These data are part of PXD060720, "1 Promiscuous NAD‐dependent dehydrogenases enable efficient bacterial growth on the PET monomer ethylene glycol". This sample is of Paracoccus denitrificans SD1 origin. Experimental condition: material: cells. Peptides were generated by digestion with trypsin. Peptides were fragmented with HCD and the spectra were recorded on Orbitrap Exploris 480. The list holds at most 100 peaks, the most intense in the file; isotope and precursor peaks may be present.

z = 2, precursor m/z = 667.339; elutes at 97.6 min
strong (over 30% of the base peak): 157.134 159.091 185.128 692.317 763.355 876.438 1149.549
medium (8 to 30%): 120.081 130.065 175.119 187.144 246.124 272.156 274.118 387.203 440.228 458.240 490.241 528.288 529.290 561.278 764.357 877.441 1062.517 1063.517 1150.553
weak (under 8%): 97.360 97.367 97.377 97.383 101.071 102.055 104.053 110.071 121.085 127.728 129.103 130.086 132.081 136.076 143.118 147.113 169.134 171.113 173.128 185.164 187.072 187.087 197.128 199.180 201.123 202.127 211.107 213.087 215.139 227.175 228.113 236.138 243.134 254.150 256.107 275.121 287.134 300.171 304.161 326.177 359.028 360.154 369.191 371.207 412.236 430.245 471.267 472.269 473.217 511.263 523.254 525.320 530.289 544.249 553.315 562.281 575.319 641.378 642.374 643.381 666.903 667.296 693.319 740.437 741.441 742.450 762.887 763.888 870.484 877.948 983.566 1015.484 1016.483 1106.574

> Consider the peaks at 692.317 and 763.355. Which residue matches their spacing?
gap=71.038; residue=alanine (A); residue mass=71.037

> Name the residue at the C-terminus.
R, arginine.

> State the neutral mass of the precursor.
It comes to 1332.663 Da, via (m/z − 1.00728) × 2.

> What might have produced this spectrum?
ALSWLAMAWER, probability 99%

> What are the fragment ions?
175.119 [y1], 304.161 [y2], 490.241 [y3], 561.278 [y4], 692.317 [y5], 763.355 [y6], 876.438 [y7], 1062.517 [y8], 1149.549 [y9], 185.128 [b2], 458.240 [b4], 287.134 [y2-NH3], 473.217 [y3-NH3], 544.249 [y4-NH3], 523.254 [y8-NH3 2+], 254.150 [b3-H2O], 440.228 [b4-H2O], 553.315 [b5-H2O], 157.134 [a2], 430.245 [a4], 173.128 [internal LS-CO], 201.123 [internal LS], 246.124 [internal SW-CO], 256.107 [internal SW-H2O], 274.118 [internal SW], 300.171 [internal WL], 369.191 [internal LSW-H2O], 371.207 [internal WLA], 387.203 [internal LSW], 102.055 [imm(E)], 104.053 [imm(M)], 159.091 [imm(W)], 202.127 [internal LS isotope], 275.121 [internal SW isotope], 562.281 [y4 isotope], 693.319 [y5 isotope], 764.357 [y6 isotope], 877.441 [y7 isotope], 1063.517 [y8 isotope], 1150.553 [y9 isotope]

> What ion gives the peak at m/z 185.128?
m/z: 185.128 | Ion: b2 | Description: the first 2 residues (AL), charge 1+

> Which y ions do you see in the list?
y1, y2, y3, y4, y5, y6, y7, y8 and y9.